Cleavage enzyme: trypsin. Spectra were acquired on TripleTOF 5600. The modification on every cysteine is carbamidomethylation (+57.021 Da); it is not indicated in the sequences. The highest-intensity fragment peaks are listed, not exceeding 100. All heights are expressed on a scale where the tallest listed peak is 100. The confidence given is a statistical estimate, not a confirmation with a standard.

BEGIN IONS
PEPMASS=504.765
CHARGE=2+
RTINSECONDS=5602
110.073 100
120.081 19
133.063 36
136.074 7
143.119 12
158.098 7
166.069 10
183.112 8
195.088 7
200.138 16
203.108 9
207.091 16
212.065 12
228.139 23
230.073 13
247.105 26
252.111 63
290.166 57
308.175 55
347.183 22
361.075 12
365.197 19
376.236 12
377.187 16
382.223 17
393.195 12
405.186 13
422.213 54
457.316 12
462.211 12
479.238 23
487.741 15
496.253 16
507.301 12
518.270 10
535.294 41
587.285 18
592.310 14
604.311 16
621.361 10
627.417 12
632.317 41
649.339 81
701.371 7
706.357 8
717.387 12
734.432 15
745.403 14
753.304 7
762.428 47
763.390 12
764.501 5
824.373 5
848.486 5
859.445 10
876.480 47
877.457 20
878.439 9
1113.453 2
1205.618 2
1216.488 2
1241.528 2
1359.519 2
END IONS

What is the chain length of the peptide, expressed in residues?
It has 9 residues.

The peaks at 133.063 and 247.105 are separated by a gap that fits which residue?
Difference 114.042, in line with asparagine (N) (residue mass 114.043).

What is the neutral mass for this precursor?
The neutral mass is 1007.515 Da, from (m/z − 1.00728) × 2.

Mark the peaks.
mz,ion
110.073,imm H
133.063,y1
143.119,a2
230.073,y2-NH3
247.105,y2
252.111,internal HN
290.166,b3-H2O
308.175,b3
365.197,internal IHN
405.186,b4-NH3
422.213,b4
479.238,internal HNLN
496.253,precursor-NH3^2
518.270,b5-NH3
535.294,b5
632.317,b6-NH3
649.339,b6
701.371,y6
734.432,a7
745.403,b7-NH3
762.428,b7
859.445,b8-NH3
876.480,b8

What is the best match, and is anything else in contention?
{"GIHNLNLNN": "near certain, 99%"}

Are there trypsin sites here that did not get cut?
There are none.

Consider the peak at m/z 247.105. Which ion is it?
The peak at m/z 247.105 is y2: the last 2 residues (NN), charge 1+.